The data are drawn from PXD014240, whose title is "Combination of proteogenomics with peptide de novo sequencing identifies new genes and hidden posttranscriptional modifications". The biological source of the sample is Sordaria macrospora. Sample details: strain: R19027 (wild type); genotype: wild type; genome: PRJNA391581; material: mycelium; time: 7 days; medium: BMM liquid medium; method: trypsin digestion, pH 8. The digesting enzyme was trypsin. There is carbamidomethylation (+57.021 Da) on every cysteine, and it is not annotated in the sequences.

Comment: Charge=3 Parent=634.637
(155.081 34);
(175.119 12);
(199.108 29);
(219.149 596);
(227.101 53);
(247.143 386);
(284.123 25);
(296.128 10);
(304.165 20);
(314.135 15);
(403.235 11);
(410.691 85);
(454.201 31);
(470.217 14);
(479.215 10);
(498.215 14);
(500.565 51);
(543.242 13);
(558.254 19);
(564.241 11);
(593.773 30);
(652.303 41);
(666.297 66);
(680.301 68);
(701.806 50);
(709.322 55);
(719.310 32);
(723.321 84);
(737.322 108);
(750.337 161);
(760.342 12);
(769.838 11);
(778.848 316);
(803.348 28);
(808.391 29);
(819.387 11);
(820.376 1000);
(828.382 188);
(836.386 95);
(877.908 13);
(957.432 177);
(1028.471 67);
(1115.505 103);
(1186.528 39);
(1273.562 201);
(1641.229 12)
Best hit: FVVGPESASAHPGPACYR (near certain)
Modifications: only the fixed ones
Formula: C84H124N24O25S
Calculated mass: 1900.8890 Da
Intensity explained: 86%
Backbone bonds with an ion: 15 of 17
Protein: 5-oxoprolinase (SMACR_03136, A0A8S8ZXX1)
Residues: 398-415
Species: Sordaria macrospora
Specificity: one end was not made by the enzyme
Peak identities: 820.38 -> y7+ | 219.15 -> a2+ | 247.14 -> b2+ | 778.85 -> y15++ | 1273.56 -> y12+ | 828.38 -> y16++ | 957.43 -> y8+ | 750.34 -> y14++ | 1115.51 -> y10+ | 410.69 -> y7++ | 723.32 -> y6+ | 1028.47 -> y9+ | 666.30 -> y5+ | 227.10 -> PE internal | 701.81 -> y13++ | 1186.53 -> y11+ | 155.08 -> GP internal | 593.77 -> y11++ | 199.11 -> PE-CO internal | 803.35 -> y7-NH3+ | 284.12 -> GPE internal | 558.25 -> y10++ | 314.14 -> PES internal | 498.22 -> y3+ | 543.24 -> PESASA internal | 877.91 -> y17++ | 175.12 -> y1+ | 769.84 -> y15-H2O++ | 403.24 -> b4+ | 479.22 -> y8++